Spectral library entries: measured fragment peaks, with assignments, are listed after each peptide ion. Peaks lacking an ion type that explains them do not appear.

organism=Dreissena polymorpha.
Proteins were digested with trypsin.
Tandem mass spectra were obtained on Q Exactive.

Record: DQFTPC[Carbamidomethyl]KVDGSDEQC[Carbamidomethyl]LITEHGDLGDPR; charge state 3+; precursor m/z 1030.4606
227.0665 1 b2-NH3
244.0927 12 b2
249.1227 1 int. FT
254.1612 3 y2-H2O
255.1446 3 y2-NH3
258.0907 3 int. PC[Carbamidomethyl]
272.1714 100 y2
386.1862 5 int. PC[Carbamidomethyl]K
391.1612 5 b3
474.1978 2 b4-H2O
485.2531 2 int. PC[Carbamidomethyl]KV
492.2068 3 b4
557.3068 2 y5
600.2824 2 int. PC[Carbamidomethyl]KVD
729.3552 2 y7
859.3724 2 b7-H2O
866.4161 3 y8
976.4457 2 b8
988.4182 1 b17-H2O++
995.4652 2 y9
1091.4880 3 b9
1096.4987 5 y10
1209.6096 2 y11
1299.5913 1 y23++
1350.5745 2 b12
1401.1023 1 b25-NH3++
1409.6127 3 b25++
1410.1051 5 b25++ iso1
1479.6129 1 b13
Reliability: 99%